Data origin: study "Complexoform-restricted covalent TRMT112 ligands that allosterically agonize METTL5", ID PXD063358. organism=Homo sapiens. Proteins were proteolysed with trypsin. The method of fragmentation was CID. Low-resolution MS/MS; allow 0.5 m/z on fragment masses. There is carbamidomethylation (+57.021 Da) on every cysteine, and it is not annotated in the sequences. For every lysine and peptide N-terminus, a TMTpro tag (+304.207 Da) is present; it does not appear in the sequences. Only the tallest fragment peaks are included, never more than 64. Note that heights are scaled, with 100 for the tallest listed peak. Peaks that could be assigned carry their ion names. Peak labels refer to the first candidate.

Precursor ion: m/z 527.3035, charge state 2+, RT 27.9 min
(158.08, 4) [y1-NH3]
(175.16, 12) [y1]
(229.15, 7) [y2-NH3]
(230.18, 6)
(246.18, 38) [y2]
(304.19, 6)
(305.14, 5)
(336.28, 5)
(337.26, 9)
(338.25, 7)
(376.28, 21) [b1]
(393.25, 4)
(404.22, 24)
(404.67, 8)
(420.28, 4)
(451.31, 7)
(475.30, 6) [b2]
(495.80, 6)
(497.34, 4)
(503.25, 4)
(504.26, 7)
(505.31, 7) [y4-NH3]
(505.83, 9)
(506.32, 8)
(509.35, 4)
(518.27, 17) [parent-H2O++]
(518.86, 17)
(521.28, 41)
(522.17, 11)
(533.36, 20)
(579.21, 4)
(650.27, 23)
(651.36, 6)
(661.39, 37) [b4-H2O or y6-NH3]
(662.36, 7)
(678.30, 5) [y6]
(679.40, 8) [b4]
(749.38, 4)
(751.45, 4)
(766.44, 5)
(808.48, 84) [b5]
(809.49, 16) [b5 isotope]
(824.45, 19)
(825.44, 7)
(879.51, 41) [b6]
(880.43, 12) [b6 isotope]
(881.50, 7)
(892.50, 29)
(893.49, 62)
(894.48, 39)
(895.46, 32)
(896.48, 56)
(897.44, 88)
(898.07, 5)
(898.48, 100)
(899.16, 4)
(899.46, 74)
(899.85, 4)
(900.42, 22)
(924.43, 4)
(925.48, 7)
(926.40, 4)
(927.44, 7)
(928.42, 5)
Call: AVGFEAR, firm, 98%
Formula: C41[13C]7H77N11[15N]2O13; Error: -1.4 ppm; Explained intensity: 27%; Cleavages seen: 5 of 6; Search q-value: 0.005; Stretches of unproven order: G3-F4